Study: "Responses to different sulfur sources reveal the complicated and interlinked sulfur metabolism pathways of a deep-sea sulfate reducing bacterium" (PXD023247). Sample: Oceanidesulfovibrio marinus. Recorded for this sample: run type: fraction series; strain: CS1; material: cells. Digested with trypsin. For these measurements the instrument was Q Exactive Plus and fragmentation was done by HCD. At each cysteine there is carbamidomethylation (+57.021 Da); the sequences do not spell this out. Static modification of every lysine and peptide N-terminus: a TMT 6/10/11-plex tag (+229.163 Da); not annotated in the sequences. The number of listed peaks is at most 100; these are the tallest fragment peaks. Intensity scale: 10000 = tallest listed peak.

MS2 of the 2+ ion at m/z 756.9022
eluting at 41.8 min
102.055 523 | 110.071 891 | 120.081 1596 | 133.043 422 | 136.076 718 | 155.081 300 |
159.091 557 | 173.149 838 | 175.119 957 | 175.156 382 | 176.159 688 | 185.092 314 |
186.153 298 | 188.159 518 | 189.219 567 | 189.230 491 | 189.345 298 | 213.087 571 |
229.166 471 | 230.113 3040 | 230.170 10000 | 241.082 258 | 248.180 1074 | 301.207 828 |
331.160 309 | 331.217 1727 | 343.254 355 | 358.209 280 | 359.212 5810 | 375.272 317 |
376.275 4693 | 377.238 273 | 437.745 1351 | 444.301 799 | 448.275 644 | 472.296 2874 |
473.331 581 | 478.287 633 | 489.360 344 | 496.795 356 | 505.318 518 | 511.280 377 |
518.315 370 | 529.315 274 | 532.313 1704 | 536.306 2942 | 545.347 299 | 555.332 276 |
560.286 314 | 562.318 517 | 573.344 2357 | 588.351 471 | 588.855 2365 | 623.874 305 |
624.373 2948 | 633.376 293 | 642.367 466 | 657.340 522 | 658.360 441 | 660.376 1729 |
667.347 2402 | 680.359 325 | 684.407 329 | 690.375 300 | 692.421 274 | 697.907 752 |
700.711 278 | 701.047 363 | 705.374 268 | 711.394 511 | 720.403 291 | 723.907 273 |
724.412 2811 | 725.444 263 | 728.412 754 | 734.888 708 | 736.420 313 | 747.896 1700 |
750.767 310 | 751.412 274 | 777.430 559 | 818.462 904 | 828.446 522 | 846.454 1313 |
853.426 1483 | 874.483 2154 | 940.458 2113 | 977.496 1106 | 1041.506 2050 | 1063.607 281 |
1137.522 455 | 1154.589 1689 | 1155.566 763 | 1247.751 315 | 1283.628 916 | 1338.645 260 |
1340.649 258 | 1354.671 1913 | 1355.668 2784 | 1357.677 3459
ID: ELTSWMCK, secure
Cleavages seen: 7 of 7
Protein match: Type I-C CRISPR-associated protein Cas7/Csd2 (cas7c, A0ABX6NI78)
Position in protein: 104-111
Order not shown by the fragments: none
What each peak is:
230.170 → cleaved tag
359.212 → b1+
376.275 → y1+
536.306 → y2+
472.296 → b2+
667.347 → y3+
573.344 → b3+
940.458 → y5+
1041.506 → y6+
660.376 → b4+
331.217 → a1+
747.896 → precursor-H2O++
1154.589 → y7+
853.426 → y4+
846.454 → b5+
977.496 → b6+
818.462 → a5+
444.301 → a2+
159.091 → immonium W
102.055 → immonium E
828.446 → b5-H2O+
642.367 → b4-H2O+
1137.522 → b7+
133.043 → immonium C(cam)
545.347 → a3+
555.332 → b3-H2O+